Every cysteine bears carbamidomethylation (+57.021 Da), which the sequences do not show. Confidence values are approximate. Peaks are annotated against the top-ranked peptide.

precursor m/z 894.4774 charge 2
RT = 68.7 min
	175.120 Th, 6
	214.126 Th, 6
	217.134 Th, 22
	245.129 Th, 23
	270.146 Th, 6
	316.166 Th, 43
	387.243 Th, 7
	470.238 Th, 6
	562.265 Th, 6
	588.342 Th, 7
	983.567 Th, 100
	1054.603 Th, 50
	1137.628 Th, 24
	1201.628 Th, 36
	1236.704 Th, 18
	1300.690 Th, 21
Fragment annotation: 175.120 is y1, 588.342 is y6, 983.567 is y10, 1054.603 is y11, 1201.628 is y12, 270.146 is b3, 1236.704 is y13-CH4SO, 470.238 is b5-H2O, 217.134 is int PF-CO, 245.129 is int PF, 316.166 is int PFA
Candidate peptides:
1) ATPFAVM(ox)APAQVAGSVVR, very likely
Formula: C79H130N22O23S
Theoretical neutral mass: 1786.9400 Da
Precursor mass error: +0.1 ppm
Share of listed intensity explained: 83%
Cleavages seen: 6 of 17
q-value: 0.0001
Neutral mass: 1786.940 Da
Stretches of unproven order: A1-P3, F4-V6, P9-V12, A13-V17

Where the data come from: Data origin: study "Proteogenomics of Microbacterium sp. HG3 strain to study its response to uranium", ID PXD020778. The sample is from Microbacterium sp. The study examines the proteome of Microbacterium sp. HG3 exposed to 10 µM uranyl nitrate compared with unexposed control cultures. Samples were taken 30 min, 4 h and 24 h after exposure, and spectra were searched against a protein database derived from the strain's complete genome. Digestion enzyme: trypsin. Spectrometer: Q Exactive HF.